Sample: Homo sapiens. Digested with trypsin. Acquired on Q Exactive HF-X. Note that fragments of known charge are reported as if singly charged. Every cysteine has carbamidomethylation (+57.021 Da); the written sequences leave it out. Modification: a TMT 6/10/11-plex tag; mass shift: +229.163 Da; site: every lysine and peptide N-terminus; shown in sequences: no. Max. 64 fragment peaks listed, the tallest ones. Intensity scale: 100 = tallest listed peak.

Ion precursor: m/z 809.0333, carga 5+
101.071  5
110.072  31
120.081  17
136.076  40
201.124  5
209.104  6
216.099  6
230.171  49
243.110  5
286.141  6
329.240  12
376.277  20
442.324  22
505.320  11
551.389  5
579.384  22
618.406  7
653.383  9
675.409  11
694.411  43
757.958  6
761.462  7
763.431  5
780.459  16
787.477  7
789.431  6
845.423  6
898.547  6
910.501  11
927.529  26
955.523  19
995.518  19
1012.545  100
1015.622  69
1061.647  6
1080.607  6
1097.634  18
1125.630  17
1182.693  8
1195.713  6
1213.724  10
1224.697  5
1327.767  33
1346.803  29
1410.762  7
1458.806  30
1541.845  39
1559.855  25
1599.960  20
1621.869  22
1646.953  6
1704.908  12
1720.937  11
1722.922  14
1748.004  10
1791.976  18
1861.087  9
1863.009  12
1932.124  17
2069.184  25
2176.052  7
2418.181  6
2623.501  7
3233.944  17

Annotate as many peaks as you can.
imm. Q 101.071
imm. F 120.081
imm. Y 136.076
tag ion 230.171
y1 376.277
y3 653.383
b5 1015.622
y6 1182.693
b7-18 1195.713
b7 1213.724
b8 1327.767
b9 1458.806
b10-18 1541.845
b10 1559.855
y9 1621.869
b11-18 1704.908
y10 1720.937
b11 1722.922
y11 1791.976
y12 1863.009

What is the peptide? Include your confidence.
AKELDPTNMTYITNQAAVYFEKGDYNK, 99%

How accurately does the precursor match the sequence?
Expected m/z 809.0348; deviation -1.9 ppm.

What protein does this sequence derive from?
Stress-induced-phosphoprotein 1 (STIP1, P31948), residues 251 to 277.